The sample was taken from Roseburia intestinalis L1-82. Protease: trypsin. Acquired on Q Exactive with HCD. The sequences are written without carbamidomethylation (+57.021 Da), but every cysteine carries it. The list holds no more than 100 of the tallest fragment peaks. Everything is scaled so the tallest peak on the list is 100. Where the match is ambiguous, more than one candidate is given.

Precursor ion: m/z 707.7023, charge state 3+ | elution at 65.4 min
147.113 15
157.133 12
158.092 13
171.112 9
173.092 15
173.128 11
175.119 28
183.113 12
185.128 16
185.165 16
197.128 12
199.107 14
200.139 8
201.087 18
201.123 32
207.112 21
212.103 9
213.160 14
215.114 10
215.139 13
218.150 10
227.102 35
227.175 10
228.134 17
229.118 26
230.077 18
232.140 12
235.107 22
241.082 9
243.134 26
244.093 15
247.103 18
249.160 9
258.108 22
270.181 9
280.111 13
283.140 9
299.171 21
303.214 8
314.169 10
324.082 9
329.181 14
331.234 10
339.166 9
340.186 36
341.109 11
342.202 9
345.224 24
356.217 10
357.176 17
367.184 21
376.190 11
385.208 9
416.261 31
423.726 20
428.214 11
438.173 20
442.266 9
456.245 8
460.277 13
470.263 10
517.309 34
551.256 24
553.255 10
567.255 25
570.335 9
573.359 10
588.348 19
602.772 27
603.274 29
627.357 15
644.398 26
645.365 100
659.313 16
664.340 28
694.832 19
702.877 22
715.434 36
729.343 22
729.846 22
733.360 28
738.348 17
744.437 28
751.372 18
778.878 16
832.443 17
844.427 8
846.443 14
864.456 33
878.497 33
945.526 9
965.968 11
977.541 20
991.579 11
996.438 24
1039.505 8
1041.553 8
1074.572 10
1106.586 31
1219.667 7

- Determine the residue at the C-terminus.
  Asparagine, written N.

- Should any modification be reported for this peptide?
  No, none.

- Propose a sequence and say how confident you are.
  HGDQLISLLEINALVEENN, probability 0.99

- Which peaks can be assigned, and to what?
  y2-NH3 230.077 | y2 247.103 | b7-H2O 2+ 367.184 | b7 2+ 376.190 | b8-H2O 2+ 423.726 | b4 438.173 | b5 551.256 | b6 664.340 | b13 2+ 702.877 | b7-H2O 733.360 | b7 751.372 | b8-H2O 846.443 | b8 864.456 | b9 977.541 | b10 1106.586 | b11 1219.667